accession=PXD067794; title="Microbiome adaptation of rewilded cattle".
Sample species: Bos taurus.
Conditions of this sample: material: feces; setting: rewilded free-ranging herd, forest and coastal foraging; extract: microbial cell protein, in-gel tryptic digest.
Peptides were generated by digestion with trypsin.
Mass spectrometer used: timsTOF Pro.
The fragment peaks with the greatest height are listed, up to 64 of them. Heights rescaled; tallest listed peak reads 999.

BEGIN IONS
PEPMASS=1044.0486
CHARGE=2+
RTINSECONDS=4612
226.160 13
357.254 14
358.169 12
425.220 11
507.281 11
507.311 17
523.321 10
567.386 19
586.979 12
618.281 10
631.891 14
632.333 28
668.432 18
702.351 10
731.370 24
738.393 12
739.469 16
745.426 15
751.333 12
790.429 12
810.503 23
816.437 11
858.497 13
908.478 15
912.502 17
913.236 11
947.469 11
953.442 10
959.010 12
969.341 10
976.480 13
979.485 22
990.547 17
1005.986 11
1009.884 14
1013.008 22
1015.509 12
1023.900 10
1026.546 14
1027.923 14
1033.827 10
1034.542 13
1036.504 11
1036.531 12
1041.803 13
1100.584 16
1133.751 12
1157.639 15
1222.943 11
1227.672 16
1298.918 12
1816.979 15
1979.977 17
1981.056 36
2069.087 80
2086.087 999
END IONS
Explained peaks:
632.333: y5
731.370: b8
745.426: y6
1157.639: y10
858.497: y7
618.281: b7
Proposed peptide: TAATTGDIQAADLLLNTLER (0.85); else anything else (0.15)
Molecular formula: C88H151N25O33
Bonds covered: 6 of 19
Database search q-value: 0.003
Measured neutral mass: 2086.083 Da
Order not shown by the fragments: T1-D7, Q9-A10, A11-L13, N16-R20